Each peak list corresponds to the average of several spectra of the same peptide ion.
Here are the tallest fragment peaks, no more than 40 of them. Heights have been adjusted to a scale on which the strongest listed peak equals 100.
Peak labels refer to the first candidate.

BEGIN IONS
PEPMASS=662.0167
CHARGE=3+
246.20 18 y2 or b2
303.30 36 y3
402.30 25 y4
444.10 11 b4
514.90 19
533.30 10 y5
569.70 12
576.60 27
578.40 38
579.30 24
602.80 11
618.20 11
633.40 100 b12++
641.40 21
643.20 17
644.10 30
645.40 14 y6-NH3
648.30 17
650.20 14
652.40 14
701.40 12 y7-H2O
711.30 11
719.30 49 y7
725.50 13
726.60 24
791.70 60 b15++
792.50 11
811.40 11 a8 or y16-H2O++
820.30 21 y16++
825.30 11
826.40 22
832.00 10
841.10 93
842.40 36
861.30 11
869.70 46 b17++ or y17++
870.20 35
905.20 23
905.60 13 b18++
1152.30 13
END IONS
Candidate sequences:
* MNVVAPNLAELIGEMVGAR | almost certain, 99%
Modifications: none | Elemental formula: C85H146N24O26S2 | Backbone bonds with an ion: 7 of 18 | Species: Schizosaccharomyces pombe

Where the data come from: The biological material was derived from Schizosaccharomyces pombe. Precursor fragmentation: CID. Fragments were measured at unit resolution, so match them within 0.5 m/z.